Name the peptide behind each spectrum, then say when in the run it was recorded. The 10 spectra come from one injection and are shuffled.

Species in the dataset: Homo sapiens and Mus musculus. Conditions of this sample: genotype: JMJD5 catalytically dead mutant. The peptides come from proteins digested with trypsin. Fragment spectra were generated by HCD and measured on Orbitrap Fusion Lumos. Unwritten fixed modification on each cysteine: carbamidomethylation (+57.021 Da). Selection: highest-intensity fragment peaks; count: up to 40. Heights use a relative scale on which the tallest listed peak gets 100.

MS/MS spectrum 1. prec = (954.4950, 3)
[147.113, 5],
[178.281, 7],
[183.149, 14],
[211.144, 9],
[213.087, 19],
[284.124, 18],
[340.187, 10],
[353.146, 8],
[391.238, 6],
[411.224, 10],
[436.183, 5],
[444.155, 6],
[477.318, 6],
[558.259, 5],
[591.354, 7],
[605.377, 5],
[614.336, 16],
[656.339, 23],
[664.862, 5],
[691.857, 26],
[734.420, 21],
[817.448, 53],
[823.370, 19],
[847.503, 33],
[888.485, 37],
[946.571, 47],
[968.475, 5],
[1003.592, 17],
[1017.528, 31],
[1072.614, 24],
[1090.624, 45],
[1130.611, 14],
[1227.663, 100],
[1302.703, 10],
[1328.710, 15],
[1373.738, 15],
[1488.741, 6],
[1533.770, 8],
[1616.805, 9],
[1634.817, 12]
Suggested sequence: IILHGAELVGSPDACTPLEAPESLMLK [secure, 99%]
Assigned peaks:
- y1, 147.113
- internal PL-CO, 183.149
- internal PL, 211.144
- internal PD, 213.087
- internal PDA, 284.124
- internal PLE, 340.187
- y3, 391.238
- internal PLEA, 411.224
- internal PDAC, 444.155
- b4, 477.318
- internal PESLM, 558.259
- y5, 591.354
- b6, 605.377
- y11^2+, 614.336
- y12^2+, 664.862
- b7, 734.420
- y7, 817.448
- b8, 847.503
- y8, 888.485
- b9, 946.571
- b10, 1003.592
- y9, 1017.528
- b11-H2O, 1072.614
- b11, 1090.624
- y10, 1130.611
- y11, 1227.663
- b13, 1302.703
- y12, 1328.710
- b14, 1373.738
- y13, 1488.741
- b15, 1533.770
- b16-H2O, 1616.805
- b16, 1634.817
RT (min): 48.5

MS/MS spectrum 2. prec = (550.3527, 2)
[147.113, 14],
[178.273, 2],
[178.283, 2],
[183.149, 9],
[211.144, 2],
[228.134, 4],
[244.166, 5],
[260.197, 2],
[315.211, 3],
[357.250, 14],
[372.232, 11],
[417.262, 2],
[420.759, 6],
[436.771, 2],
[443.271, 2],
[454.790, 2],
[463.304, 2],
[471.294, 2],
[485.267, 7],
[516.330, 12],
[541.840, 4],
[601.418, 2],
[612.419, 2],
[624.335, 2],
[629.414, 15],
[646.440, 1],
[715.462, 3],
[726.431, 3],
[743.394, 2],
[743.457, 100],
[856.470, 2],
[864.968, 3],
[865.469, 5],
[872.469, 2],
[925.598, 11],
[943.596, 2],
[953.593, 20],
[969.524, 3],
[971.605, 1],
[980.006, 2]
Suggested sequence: RFLVLNPIK [secure, 99%]
Assigned peaks:
- y1, 147.113
- internal PI-CO, 183.149
- internal PI, 211.144
- internal LN, 228.134
- y2, 260.197
- b5^2+, 315.211
- y3, 357.250
- b6^2+, 372.232
- b3, 417.262
- b7^2+, 420.759
- y4, 471.294
- b4, 516.330
- p-NH3^2+, 541.840
- a5, 601.418
- b5, 629.414
- a6, 715.462
- b6-NH3, 726.431
- b6, 743.457
- a8, 925.598
- y8, 943.596
- b8, 953.593
RT (min): 36.3

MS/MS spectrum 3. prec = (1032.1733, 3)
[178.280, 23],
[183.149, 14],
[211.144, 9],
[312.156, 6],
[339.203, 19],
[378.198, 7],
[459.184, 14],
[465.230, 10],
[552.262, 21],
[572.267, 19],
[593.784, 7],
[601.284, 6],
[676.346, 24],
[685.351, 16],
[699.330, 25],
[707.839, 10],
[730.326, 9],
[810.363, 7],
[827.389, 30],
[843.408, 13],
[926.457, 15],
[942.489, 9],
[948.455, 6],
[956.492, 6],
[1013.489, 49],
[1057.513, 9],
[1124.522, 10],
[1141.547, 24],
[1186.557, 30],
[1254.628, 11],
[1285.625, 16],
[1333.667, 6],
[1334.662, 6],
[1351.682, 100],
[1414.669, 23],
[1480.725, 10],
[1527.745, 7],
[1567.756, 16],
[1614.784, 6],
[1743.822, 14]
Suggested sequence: DSQQILKEDEVELSEPLQSVQFSSSGSK [secure, 99%]
Assigned peaks:
- internal PL-CO, 183.149
- internal PL, 211.144
- internal PLQ, 339.203
- y4, 378.198
- b4, 459.184
- y5, 465.230
- y6, 552.262
- b5, 572.267
- b10^2+, 593.784
- y13^2+, 676.346
- b6, 685.351
- y7, 699.330
- b12^2+, 707.839
- y8-NH3, 810.363
- y8, 827.389
- y9, 926.457
- b8, 942.489
- y10, 1013.489
- b9, 1057.513
- y11-NH3, 1124.522
- y11, 1141.547
- b10, 1186.557
- y12, 1254.628
- b11, 1285.625
- y13-H2O, 1333.667
- y13-NH3, 1334.662
- y13, 1351.682
- b12, 1414.669
- y14, 1480.725
- b13, 1527.745
- y15, 1567.756
- b14, 1614.784
- b15, 1743.822
RT (min): 45.8

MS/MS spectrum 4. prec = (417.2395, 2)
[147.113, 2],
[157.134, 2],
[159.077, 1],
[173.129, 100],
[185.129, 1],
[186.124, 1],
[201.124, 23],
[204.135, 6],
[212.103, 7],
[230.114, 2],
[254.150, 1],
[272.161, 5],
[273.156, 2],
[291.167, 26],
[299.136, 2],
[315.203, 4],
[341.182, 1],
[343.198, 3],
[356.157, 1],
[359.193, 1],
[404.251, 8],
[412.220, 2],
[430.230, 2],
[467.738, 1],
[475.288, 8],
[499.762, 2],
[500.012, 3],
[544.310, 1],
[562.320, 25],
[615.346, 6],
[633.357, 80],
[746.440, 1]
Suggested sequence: SLASAISGK [secure, 99%]
Assigned peaks:
- y1, 147.113
- internal LA-CO, 157.134
- internal AS, 159.077
- a2, 173.129
- internal LA, 185.129
- y2-H2O, 186.124
- b2, 201.124
- y2, 204.135
- internal ASA-H2O, 212.103
- internal ASA, 230.114
- b3-H2O, 254.150
- b3, 272.161
- y3-H2O, 273.156
- y3, 291.167
- b4-H2O, 341.182
- internal LASA, 343.198
- b4, 359.193
- y4, 404.251
- b5-H2O, 412.220
- b5, 430.230
- y5, 475.288
- y6-H2O, 544.310
- y6, 562.320
- y7-H2O, 615.346
- y7, 633.357
- y8, 746.440
RT (min): 25.5

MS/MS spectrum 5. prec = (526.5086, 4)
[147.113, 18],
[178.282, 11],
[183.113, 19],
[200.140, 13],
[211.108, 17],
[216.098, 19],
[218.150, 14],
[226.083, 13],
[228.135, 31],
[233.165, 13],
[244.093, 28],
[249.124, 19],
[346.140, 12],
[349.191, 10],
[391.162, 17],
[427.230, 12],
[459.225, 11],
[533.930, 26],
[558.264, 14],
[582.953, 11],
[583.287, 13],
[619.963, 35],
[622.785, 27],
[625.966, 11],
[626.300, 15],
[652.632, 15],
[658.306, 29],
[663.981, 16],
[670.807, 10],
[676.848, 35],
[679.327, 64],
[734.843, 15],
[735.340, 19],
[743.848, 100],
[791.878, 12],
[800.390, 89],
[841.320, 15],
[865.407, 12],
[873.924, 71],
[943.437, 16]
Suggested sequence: LNEFLELERHNNNMMAK [secure, 99%]
Assigned peaks:
- y1, 147.113
- a2, 200.140
- b2-NH3, 211.108
- internal NE-CO, 216.098
- y2, 218.150
- internal NE-H2O, 226.083
- b2, 228.135
- internal NE, 244.093
- y3, 349.191
- internal NEF, 391.162
- y13^3+, 533.930
- y9^2+, 558.264
- y14^3+, 582.953
- y14^3+ isotope, 583.287
- y10^2+, 622.785
- y15^3+, 625.966
- y15^3+ isotope, 626.300
- y16^3+, 663.981
- y11^2+, 679.327
- y12-H2O^2+, 734.843
- y12-NH3^2+, 735.340
- y12^2+, 743.848
- y13-NH3^2+, 791.878
- y13^2+, 800.390
- y14-NH3^2+, 865.407
- y14^2+, 873.924
- b15^2+, 943.437
RT (min): 34.7

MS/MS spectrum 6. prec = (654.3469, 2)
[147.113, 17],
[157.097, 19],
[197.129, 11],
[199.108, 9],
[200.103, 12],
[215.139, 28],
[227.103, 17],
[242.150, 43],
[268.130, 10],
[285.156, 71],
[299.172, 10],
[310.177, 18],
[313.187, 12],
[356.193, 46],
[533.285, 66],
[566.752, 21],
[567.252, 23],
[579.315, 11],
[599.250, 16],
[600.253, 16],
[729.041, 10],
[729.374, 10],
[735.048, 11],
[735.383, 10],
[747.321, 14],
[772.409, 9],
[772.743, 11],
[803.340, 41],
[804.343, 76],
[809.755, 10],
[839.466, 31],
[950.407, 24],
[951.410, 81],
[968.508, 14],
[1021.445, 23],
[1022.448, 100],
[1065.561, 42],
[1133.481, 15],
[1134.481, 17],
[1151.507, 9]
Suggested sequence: EIPEFLFGEVK [secure, 99%]
Assigned peaks:
- y1, 147.113
- a2, 215.139
- y9^2+, 533.285
- y5, 579.315
- y7, 839.466
- y8, 968.508
- y9, 1065.561
RT (min): 48.2

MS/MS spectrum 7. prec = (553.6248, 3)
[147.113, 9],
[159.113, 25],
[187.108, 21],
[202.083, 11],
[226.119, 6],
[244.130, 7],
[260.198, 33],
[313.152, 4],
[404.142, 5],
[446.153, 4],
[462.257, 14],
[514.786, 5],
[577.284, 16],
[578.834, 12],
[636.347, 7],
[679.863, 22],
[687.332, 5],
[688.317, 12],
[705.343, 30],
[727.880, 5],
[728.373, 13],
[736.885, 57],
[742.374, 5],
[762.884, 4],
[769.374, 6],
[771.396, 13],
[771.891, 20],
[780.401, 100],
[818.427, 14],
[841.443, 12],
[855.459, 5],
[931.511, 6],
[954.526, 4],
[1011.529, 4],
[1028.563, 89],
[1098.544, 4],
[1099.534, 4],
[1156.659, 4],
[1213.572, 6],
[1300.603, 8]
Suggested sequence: VSNSDKPLIQDSDLK [secure, 99%]
Assigned peaks:
- y1, 147.113
- a2, 159.113
- b2, 187.108
- internal SN, 202.083
- internal DK, 244.130
- y2, 260.198
- internal SNSD, 404.142
- internal QDSD, 446.153
- y4, 462.257
- y9^2+, 514.786
- y5, 577.284
- y10^2+, 578.834
- y11^2+, 636.347
- y12^2+, 679.863
- y6-H2O, 687.332
- y6-NH3, 688.317
- y6, 705.343
- y13-H2O^2+, 727.880
- y13-NH3^2+, 728.373
- y13^2+, 736.885
- y14-H2O^2+, 771.396
- y14-NH3^2+, 771.891
- y14^2+, 780.401
- y7, 818.427
- b8, 841.443
- y8, 931.511
- b9, 954.526
- y9-NH3, 1011.529
- y9, 1028.563
- y10, 1156.659
RT (min): 27.4

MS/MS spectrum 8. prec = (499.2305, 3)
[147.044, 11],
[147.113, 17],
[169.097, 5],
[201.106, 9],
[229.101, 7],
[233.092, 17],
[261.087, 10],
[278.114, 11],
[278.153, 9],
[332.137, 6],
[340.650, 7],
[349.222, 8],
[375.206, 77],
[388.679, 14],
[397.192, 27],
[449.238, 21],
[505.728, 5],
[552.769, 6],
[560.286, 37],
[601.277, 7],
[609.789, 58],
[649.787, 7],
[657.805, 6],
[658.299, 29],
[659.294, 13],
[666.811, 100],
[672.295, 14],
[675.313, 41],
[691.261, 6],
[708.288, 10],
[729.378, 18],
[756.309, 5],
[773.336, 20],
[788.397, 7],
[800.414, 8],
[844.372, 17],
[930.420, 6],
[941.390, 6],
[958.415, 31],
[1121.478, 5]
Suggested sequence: YNNRCLDGQPMK [secure, 99%]
Assigned peaks:
- y1, 147.113
- internal PM-CO, 201.106
- internal PM, 229.101
- b2-NH3, 261.087
- b2, 278.114
- y2, 278.153
- y3, 375.206
- y9^2+, 552.769
- y5, 560.286
- y10-NH3^2+, 601.277
- y10^2+, 609.789
- y11-H2O^2+, 657.805
- y11^2+, 666.811
- y6, 675.313
- b5-NH3, 691.261
- b5, 708.288
- y7, 788.397
- y8-H2O, 930.420
- b9, 1121.478
RT (min): 20.9

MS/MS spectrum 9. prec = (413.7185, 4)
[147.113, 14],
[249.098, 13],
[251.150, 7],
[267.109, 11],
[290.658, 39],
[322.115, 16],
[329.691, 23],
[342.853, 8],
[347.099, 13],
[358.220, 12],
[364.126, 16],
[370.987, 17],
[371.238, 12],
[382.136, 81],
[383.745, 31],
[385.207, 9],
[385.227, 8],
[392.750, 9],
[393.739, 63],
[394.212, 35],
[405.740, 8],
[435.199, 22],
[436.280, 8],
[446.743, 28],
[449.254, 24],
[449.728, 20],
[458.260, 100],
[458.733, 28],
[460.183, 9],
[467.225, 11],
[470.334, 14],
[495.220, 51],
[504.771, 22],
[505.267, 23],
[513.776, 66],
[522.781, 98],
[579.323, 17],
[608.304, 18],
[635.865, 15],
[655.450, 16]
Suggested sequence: DEHLLEEAQQRRK [secure, 99%]
Assigned peaks:
- y1, 147.113
- internal EH-H2O, 249.098
- internal HL, 251.150
- internal EH, 267.109
- y5^2+, 358.220
- b3-H2O, 364.126
- b3, 382.136
- y6-NH3^2+, 385.227
- y6^2+, 393.739
- y7-H2O^2+, 449.254
- y7^2+, 458.260
- a4, 467.225
- b4, 495.220
- y8-H2O^2+, 513.776
- y8^2+, 522.781
- y9^2+, 579.323
- b5, 608.304
- y10^2+, 635.865
RT (min): 21.9

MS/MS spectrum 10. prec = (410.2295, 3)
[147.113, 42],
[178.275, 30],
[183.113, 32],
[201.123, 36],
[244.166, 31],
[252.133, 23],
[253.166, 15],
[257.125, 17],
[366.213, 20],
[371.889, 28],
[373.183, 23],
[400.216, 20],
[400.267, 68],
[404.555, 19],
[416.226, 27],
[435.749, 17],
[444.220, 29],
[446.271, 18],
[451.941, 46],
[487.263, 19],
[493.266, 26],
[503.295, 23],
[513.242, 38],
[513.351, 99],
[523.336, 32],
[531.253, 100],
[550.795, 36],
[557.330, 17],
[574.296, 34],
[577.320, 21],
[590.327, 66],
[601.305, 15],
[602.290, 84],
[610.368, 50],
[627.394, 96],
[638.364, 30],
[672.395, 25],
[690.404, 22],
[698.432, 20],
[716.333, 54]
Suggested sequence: DTRASANLRPK [secure, 99%]
Assigned peaks:
- y1, 147.113
- y2, 244.166
- b5-H2O^2+, 257.125
- y10^3+, 371.889
- b3, 373.183
- y3, 400.267
- p-NH3^3+, 404.555
- a4, 416.226
- b4, 444.220
- b9^2+, 493.266
- b5-H2O, 513.242
- y4, 513.351
- b5, 531.253
- y10^2+, 557.330
- a6, 574.296
- b6, 602.290
- y5-NH3, 610.368
- y5, 627.394
- y6, 698.432
- b7, 716.333
RT (min): 14.9